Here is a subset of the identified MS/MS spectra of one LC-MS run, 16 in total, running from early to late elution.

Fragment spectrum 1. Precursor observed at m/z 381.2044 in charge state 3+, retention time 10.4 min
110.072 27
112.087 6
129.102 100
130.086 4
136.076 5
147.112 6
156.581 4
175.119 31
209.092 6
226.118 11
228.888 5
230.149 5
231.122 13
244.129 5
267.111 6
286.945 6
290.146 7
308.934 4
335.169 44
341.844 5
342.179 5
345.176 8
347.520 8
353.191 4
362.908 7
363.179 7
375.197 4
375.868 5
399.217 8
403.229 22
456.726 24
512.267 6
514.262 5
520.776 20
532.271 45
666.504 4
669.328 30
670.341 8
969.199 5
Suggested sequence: TKDKHEIDR
Match confidence: 0.99
Peak identities: y4 = 532.271, y5^2 = 335.169, y1 = 175.119, y5 = 669.328, imm H = 110.072, y7^2 = 456.726, y3 = 403.229, y8^2 = 520.776, y8^3 = 347.520, y6^2 = 399.217, b3 = 345.176, y2 = 290.146, imm R-NH3 = 112.087, y8-NH3^2 = 512.267, b2 = 230.149, int KD = 244.129, y4-H2O = 514.262, prec-H2O^3 = 375.197

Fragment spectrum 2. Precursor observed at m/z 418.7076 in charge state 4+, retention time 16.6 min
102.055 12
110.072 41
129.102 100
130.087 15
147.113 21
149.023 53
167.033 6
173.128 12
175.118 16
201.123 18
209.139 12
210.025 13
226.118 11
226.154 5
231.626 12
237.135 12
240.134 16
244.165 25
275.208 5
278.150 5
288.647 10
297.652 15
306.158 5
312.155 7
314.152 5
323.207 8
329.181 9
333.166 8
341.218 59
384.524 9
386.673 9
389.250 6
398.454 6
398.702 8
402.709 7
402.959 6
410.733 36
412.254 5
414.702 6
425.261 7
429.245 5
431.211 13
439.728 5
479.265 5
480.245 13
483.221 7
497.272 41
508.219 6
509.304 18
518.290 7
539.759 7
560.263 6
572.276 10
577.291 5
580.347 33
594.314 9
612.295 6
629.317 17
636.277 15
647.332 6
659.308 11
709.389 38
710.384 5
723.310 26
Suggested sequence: HVNKDLGNM[Oxidation]EENKK
Match confidence: 0.99
Peak identities: y1-H2O = 129.102, imm H = 110.072, y1 = 147.113, y5-H2O = 629.317, b5^2 = 297.652, y1-NH3 = 130.087, b8-NH3^2 = 431.211, b2 = 237.135, b4-NH3^2 = 231.626, a2 = 209.139, imm E = 102.055, b5-H2O^2 = 288.647, b3-H2O = 333.166, y4 = 518.290, prec-CH4SO^4 = 402.709, y9^2 = 539.759, y8^2 = 483.221, y5 = 647.332, y3 = 389.250, prec-CH4SO^4+i = 402.959, b4 = 479.265, b8^2 = 439.728, y2 = 275.208
Probable co-eluting peptide: KEAPAPPK, charge 2, m/z 419.24; its peaks: y2 = 244.165, b3 = 329.181, y3 = 341.218, y4 = 412.254, b5 = 497.272, y5 = 509.304, y6 = 580.347, y7 = 709.389

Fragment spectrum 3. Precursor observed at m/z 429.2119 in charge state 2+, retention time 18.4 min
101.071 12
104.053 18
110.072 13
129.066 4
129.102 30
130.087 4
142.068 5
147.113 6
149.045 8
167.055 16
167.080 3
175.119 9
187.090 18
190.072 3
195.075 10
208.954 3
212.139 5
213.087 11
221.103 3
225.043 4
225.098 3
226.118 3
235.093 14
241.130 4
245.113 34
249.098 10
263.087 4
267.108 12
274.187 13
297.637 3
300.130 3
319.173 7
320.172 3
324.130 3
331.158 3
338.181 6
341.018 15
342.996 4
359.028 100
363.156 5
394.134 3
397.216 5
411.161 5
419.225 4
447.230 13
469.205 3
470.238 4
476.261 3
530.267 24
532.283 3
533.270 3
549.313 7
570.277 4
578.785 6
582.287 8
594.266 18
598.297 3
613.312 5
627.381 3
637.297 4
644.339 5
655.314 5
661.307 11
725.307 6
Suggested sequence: M[Oxidation]KLSHPE
Match confidence: 0.90
Peak identities: y2 = 245.113, imm M = 104.053, imm H = 110.072, y5 = 582.287, b5-CH4SO = 549.313, b5 = 613.312, prec-CH4SO^2 = 397.216, b2-CH4SO = 212.139, y4 = 469.205

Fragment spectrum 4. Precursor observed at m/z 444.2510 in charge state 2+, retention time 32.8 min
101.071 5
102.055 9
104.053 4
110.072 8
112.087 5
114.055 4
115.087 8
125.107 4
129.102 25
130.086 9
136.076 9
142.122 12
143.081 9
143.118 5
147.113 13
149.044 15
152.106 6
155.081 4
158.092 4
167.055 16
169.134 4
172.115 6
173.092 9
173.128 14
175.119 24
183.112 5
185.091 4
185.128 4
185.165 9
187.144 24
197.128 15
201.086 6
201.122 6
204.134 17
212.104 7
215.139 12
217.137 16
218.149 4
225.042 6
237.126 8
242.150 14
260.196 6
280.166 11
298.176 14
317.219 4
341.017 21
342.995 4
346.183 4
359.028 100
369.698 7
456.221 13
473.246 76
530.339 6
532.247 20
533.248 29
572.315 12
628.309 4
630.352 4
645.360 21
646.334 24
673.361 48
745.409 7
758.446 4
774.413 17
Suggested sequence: LTTVPNSR
Match confidence: 0.99
Peak identities: y4 = 473.246, y6 = 673.361, y1 = 175.119, a2 = 187.144, y7 = 774.413, b2-H2O = 197.128, b3-H2O = 298.176, y4-NH3 = 456.221, y5 = 572.315, b2 = 215.139, y4^2 = 237.126, imm R-NH3 = 112.087, y1-NH3 = 158.092

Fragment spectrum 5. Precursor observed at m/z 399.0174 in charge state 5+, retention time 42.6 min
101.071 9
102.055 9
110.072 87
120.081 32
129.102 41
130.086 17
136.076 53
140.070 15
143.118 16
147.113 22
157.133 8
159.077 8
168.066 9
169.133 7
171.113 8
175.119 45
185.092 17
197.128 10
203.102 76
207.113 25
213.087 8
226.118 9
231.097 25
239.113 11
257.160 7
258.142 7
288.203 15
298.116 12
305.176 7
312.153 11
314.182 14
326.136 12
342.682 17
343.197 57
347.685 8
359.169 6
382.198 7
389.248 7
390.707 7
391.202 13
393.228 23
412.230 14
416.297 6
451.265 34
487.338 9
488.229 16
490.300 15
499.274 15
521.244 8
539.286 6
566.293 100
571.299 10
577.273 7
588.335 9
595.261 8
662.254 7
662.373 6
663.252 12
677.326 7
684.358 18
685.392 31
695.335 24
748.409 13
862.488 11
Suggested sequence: VASTHPQSAHISIHIHQK
Match confidence: 0.90
Peak identities: imm H = 110.072, y1-H2O = 129.102, y1 = 147.113, y1-NH3 = 130.086, a2 = 143.118, y13^3 = 499.274, y3 = 412.230, y13^2 = 748.409, y7 = 862.488, imm Q = 101.071, b2 = 171.113, b3 = 258.142, y2-H2O = 257.160, y5 = 662.373

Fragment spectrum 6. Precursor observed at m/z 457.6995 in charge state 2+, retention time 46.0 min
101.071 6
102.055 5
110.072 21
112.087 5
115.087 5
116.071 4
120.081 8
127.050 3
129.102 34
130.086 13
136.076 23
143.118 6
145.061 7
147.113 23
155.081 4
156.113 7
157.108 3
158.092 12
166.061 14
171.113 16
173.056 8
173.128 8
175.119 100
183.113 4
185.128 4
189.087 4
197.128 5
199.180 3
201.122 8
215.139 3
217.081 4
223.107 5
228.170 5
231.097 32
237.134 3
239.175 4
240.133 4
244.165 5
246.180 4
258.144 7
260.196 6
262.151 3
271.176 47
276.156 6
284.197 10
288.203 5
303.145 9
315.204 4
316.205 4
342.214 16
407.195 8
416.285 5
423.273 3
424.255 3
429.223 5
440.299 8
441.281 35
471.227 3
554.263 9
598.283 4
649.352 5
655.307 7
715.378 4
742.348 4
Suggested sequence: DGSTFMEK
Match confidence: 0.99
Peak identities: y1-H2O = 129.102, y1 = 147.113, y1-NH3 = 130.086, y4 = 554.263, imm F = 120.081, b2 = 173.056, y3 = 407.195, a2 = 145.061, y2-H2O = 258.144, y5 = 655.307, y2 = 276.156, imm E = 102.055, y6 = 742.348

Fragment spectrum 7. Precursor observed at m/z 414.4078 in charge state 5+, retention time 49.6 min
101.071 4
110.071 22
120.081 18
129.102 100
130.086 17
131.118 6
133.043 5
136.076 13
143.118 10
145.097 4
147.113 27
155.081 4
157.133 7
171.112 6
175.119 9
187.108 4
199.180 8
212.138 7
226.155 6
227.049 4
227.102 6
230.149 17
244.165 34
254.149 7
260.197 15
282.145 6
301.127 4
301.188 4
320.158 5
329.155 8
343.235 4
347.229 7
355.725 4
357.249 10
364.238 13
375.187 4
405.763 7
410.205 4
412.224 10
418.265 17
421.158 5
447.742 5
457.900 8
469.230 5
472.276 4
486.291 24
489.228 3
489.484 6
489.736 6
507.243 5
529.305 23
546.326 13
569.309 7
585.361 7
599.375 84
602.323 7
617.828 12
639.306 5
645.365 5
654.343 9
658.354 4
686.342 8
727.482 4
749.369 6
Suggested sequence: LC[Carbamidomethyl]M[Oxidation]LYHPDKHRDPELK
Match confidence: 0.99
Peak identities: y1-H2O = 129.102, y1 = 147.113, y4 = 486.291, imm H = 110.071, y1-NH3 = 130.086, y2 = 260.197, imm Y = 136.076, y10^2 = 617.828, y10^3 = 412.224, y11^3 = 457.900, y9^2 = 569.309, int PDKHRD = 749.369, imm C(cam) = 133.043, b3 = 421.158, y7^2 = 447.742
Probable co-eluting peptide: TKLELPK, charge 2, m/z 414.76; its peaks: b2 = 230.149, y2 = 244.165, b3 = 343.235, y3 = 357.249, b4 = 472.276, b5 = 585.361, y5 = 599.375

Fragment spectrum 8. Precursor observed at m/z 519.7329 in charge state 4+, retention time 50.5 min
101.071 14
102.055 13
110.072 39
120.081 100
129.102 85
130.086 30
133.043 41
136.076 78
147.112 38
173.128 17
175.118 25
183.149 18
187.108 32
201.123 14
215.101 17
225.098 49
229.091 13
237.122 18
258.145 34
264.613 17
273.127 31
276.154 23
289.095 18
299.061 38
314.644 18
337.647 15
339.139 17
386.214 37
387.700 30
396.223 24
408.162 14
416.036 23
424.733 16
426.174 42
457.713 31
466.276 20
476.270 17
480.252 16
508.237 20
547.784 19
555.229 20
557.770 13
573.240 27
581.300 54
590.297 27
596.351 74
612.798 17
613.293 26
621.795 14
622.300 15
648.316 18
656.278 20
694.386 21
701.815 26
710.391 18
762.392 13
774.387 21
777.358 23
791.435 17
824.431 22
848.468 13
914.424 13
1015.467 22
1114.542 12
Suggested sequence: SHNSFTC[Carbamidomethyl]QVTHEGDTVEK
Match confidence: 0.99
Peak identities: imm F = 120.081, y1-H2O = 129.102, b2 = 225.098, b4 = 426.174, imm C(cam) = 133.043, imm H = 110.072, y1 = 147.112, y2-H2O = 258.145, y8^2 = 457.713, y1-NH3 = 130.086, b5 = 573.240, y11-NH3^2 = 613.293, y12^2 = 701.815, y2 = 276.154, y7 = 777.358, y9 = 1015.467, b6-H2O = 656.278, y9^2 = 508.237, b5-H2O = 555.229, int C[Carbamidomethyl]Q = 289.095, y6 = 648.316, b3 = 339.139, int VT-CO = 173.128, y4 = 476.270, y11-H2O^2 = 612.798, y11^2+i = 622.300, b6^2 = 337.647, b4-H2O = 408.162, y11^2 = 621.795, imm Q = 101.071, int VT = 201.123, imm E = 102.055, y8 = 914.424, y10^2 = 557.770, y10 = 1114.542

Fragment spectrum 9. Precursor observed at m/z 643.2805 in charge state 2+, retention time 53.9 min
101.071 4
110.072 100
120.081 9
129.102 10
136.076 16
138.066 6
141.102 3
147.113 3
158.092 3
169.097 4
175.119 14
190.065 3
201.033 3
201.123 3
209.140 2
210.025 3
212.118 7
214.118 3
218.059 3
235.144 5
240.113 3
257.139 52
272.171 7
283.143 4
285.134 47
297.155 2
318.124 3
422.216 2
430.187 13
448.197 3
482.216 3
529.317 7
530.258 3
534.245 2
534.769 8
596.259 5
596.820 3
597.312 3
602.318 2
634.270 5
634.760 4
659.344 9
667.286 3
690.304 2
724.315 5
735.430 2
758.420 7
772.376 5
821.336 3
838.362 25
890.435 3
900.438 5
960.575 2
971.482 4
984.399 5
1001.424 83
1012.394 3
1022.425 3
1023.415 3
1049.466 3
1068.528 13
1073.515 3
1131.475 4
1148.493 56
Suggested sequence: HFYNQNFC[Carbamidomethyl]R
Match confidence: 0.99
Peak identities: imm H = 110.072, y7 = 1001.424, y8 = 1148.493, a2 = 257.139, b2 = 285.134, y6 = 838.362, imm Y = 136.076, y1 = 175.119, b3-H2O = 430.187, imm F = 120.081, prec-H2O^2 = 634.270, y5 = 724.315, y7-NH3 = 984.399, y4 = 596.259, prec-NH3^2 = 634.760, imm Q = 101.071, y8-NH3 = 1131.475, y2-NH3 = 318.124, y3 = 482.216, b3 = 448.197, y6-NH3 = 821.336, y1-NH3 = 158.092, b5 = 690.304

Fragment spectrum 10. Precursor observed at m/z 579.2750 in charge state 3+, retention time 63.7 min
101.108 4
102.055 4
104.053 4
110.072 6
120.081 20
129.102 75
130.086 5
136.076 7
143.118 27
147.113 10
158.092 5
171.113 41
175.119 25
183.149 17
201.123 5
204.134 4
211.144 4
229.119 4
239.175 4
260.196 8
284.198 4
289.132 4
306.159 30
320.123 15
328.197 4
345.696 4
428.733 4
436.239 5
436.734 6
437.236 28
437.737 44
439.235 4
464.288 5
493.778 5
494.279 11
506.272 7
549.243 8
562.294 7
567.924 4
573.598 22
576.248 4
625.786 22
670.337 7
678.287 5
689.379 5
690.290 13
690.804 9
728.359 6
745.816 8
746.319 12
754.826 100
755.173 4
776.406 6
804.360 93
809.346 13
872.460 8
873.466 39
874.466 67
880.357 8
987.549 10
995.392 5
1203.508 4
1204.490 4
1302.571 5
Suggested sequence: KVEEVRDAMENEMR
Match confidence: 0.99
Peak identities: y12^2 = 754.826, y13^2 = 804.360, y2 = 306.159, y1 = 175.119, y10^2 = 625.786, prec-NH3^3 = 573.598, y12-NH3^2 = 746.319, y7 = 880.357, y4 = 549.243, y12-H2O^2 = 745.816, y1-NH3 = 158.092, y8 = 995.392, y5 = 678.287, imm E = 102.055, b2-NH3 = 211.144, a1 = 101.108, y2-NH3 = 289.132, b7^2 = 428.733, y9^2 = 576.248, imm M = 104.053

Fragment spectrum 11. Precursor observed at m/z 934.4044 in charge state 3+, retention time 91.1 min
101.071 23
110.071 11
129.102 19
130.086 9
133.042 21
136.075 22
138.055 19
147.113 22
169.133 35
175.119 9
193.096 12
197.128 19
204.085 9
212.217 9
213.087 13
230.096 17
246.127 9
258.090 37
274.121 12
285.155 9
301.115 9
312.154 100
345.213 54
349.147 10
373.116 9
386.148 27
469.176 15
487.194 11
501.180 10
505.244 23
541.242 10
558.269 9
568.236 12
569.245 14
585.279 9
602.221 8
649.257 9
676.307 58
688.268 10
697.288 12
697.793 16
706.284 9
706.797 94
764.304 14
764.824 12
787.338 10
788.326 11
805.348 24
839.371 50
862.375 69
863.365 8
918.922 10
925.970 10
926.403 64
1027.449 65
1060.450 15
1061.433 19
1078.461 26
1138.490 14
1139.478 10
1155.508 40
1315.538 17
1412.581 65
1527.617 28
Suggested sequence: GYQGDGQVC[Carbamidomethyl]LPVDPC[Carbamidomethyl]QTSYGNC[Carbamidomethyl]PTK
Match confidence: 0.99
Peak identities: int PVD = 312.154, y12^2 = 706.797, y15^2 = 862.375, y9 = 1027.449, y12 = 1412.581, y8 = 926.403, y6 = 676.307, y3 = 345.213, y7 = 839.371, y10 = 1155.508, int PC[Carbamidomethyl] = 258.090, int PV-CO = 169.133, y13 = 1527.617, int PC[Carbamidomethyl]Q = 386.148, b10 = 1078.461, b8 = 805.348, imm Q = 101.071, y4 = 505.244, imm Y = 136.075, y1 = 147.113, imm C(cam) = 133.042, int PV = 197.128, b10-NH3 = 1061.433, y1-H2O = 129.102, int PC[Carbamidomethyl]-CO = 230.096, y11 = 1315.538, y12-H2O^2 = 697.793, b10-H2O = 1060.450, y10-NH3 = 1138.490, int DP = 213.087, int C[Carbamidomethyl]L = 274.121, a2 = 193.096, b8-NH3 = 788.326, int PC[Carbamidomethyl]QT = 487.194, b8-H2O = 787.338, b3 = 349.147, y16^2 = 918.922, b7-H2O = 688.268, int GQV = 285.155, y1-NH3 = 130.086, b7 = 706.284, int QGD = 301.115, int DPC[Carbamidomethyl] = 373.116, int C[Carbamidomethyl]L-CO = 246.127

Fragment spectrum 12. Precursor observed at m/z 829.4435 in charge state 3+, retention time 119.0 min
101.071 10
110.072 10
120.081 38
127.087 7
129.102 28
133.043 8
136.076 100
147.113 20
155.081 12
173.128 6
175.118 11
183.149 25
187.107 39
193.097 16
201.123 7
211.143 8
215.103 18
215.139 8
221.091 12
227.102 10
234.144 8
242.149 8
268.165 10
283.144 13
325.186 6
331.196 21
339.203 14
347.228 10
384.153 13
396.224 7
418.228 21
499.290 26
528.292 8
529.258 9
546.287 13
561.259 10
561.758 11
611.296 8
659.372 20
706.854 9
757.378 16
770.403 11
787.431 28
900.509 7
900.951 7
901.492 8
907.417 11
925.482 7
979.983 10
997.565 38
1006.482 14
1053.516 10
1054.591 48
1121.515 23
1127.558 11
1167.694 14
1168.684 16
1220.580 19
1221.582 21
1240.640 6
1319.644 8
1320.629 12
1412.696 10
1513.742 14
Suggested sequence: DVGSYQEKVDVVLGPIQLQSPSK
Match confidence: 0.99
Peak identities: imm Y = 136.076, y10 = 1054.591, a2 = 187.107, y9 = 997.565, y1-H2O = 129.102, y7 = 787.431, y9^2 = 499.290, int PI-CO = 183.149, b10 = 1121.515, y3 = 331.196, y4 = 418.228, b11+i = 1221.582, y6 = 659.372, y1 = 147.113, b11 = 1220.580, b2 = 215.103, int PIQ = 339.203, b9 = 1006.482, y11 = 1167.694, y5 = 546.287, int GP = 155.081, y7-NH3 = 770.403, b10^2+i = 561.758, b8 = 907.417, imm Q = 101.071, b10^2 = 561.259, int LGP = 268.165, y5-NH3 = 529.258, b12 = 1319.644, y2 = 234.144, int IQ = 242.149, int PI = 211.143, int GPIQ = 396.224, int GP-CO = 127.087, y8 = 900.509

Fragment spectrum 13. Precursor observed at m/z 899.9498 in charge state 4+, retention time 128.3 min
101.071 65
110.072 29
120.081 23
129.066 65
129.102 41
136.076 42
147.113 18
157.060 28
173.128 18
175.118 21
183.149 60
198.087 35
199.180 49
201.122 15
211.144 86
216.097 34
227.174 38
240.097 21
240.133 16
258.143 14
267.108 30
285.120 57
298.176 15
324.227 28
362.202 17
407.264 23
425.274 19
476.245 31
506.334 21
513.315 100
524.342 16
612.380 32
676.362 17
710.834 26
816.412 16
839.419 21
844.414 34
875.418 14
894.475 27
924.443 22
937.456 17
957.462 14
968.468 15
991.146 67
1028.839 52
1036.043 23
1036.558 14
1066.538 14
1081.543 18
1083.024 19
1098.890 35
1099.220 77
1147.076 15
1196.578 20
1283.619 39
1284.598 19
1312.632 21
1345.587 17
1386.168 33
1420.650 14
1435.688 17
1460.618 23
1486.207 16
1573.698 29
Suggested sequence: GASSPLITVFTDDKGAYSVGPLHSDLEYTVNSQK
Match confidence: 0.99
Peak identities: int PL = 211.144, y30^3+i = 1099.220, y27^3 = 991.146, a2 = 101.071, b2 = 129.066, int PL-CO = 183.149, b4-H2O = 285.120, y28^3 = 1028.839, int LI-CO = 199.180, imm Y = 136.076, y1-H2O = 129.102, y11 = 1283.619, int LI = 227.174, b3-H2O = 198.087, y30^3 = 1098.890, y15^2 = 844.414, b3 = 216.097, y25^2 = 1386.168, y4 = 476.245, imm H = 110.072, int PLI = 324.227, y12^2 = 710.834, imm F = 120.081, y25^3 = 924.443, y7 = 839.419, y24^2 = 1312.632, y10 = 1196.578, int PLIT = 425.274, y20^2 = 1083.024, y9 = 1081.543, int TV-CO = 173.128, y1 = 147.113, y3 = 362.202, y17^2 = 937.456, y6 = 676.362, y26^2 = 1435.688, int PLITV = 524.342, y27^2 = 1486.207, y21^2 = 1147.076, int SPL = 298.176, y8 = 968.468, int TV = 201.122, y29^3 = 1066.538, y2-NH3 = 258.143, y12 = 1420.650, y26^3 = 957.462, y24^3 = 875.418

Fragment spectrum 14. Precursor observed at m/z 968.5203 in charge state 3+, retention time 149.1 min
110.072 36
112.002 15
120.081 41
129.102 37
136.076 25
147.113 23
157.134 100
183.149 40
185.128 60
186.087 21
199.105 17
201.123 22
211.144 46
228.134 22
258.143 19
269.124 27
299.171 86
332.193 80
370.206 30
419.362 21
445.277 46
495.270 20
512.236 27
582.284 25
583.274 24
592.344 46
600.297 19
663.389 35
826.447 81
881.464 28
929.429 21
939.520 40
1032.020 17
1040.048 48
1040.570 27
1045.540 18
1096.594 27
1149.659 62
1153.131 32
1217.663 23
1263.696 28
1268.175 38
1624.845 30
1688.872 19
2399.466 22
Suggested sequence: ALNATEILGFLHSC[Carbamidomethyl]LNPIIYAFIGQK
Match confidence: 0.99
Peak identities: a2 = 157.134, b3 = 299.171, y7 = 826.447, y3 = 332.193, y10 = 1149.659, b2 = 185.128, int PI = 211.144, y4 = 445.277, y5 = 592.344, imm F = 120.081, int PI-CO = 183.149, y8 = 939.520, y1-H2O = 129.102, imm H = 110.072, y6 = 663.389, b4 = 370.206, y11 = 1263.696, imm Y = 136.076, b6-H2O = 582.284, b6-NH3 = 583.274, y1 = 147.113, int LN = 228.134, int NA = 186.087, y2-NH3 = 258.143, b6 = 600.297

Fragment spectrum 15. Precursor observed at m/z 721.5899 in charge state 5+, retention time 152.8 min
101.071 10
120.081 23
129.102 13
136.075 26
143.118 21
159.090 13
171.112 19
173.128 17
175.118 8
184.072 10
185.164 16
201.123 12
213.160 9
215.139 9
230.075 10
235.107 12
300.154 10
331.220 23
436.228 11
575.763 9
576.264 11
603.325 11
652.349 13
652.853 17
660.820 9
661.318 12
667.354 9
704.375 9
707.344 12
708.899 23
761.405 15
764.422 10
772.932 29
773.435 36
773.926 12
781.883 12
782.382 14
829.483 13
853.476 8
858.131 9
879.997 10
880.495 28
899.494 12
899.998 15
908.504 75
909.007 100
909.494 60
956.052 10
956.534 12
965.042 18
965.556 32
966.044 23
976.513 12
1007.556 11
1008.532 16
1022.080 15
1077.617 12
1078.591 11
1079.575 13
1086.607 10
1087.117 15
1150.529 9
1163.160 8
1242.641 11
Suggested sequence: NDLAHGVNSGQGLGIEIIGTLQLVLC[Carbamidomethyl]VLATTDRR
Match confidence: 0.90
Peak identities: y16^2+i = 909.007, y16^2 = 908.504, y13^2+i = 773.435, y13^2 = 772.932, y24^3 = 880.495, y2 = 331.220, y12^2 = 708.899, y17^2 = 965.042, y11^2+i = 652.853, y16-NH3^2 = 899.998, b16^2+i = 782.382, y14^2 = 829.483, y11^2 = 652.349, b7 = 707.344, y17-NH3^2 = 956.534, b16^2 = 781.883, y19-NH3^2 = 1077.617, b14^2+i = 661.318, y25^3 = 899.494, b12^2+i = 576.264, int DLA = 300.154, imm Q = 101.071, y13-NH3^2 = 764.422, b2 = 230.075, y17-H2O^2 = 956.052, y15^2 = 879.997, b12 = 1150.529, b12^2 = 575.763, b14^2 = 660.820, y1 = 175.118

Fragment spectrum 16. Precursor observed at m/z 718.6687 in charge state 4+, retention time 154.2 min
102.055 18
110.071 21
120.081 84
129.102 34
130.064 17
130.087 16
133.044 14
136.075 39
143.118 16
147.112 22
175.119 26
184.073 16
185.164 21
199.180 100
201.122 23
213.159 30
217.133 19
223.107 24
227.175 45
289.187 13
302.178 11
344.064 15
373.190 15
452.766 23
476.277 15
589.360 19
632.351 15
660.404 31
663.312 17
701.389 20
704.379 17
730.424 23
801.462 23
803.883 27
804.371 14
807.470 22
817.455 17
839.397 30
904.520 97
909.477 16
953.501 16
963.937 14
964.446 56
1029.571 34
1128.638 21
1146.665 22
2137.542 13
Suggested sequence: TRLPYVALDVIC[Carbamidomethyl]VLLAGLPFAILTSR
Match confidence: 0.90
Peak identities: y8 = 904.520, imm F = 120.081, imm Y = 136.075, b9 = 1029.571, y6 = 660.404, y1 = 175.119, b6 = 730.424, y8^2 = 452.766, b7 = 801.462, y7 = 807.470, b10 = 1128.638, b12^2 = 701.389, y5 = 589.360, int VIC[Carbamidomethyl] = 373.190, y4 = 476.277, imm C(cam) = 133.044

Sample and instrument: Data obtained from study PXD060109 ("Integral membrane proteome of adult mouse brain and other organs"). The biological source of the sample is Mus musculus. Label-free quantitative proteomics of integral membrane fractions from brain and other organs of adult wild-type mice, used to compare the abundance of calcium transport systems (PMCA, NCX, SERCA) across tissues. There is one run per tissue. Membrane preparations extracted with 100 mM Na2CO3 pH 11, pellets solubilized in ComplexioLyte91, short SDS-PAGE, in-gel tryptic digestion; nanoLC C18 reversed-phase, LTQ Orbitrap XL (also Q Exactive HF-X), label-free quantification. The sample: genotype: wild type; material: spleen; extract: integral membrane fraction (carbonate-extracted); time: adult. Peptides were generated by digestion with trypsin.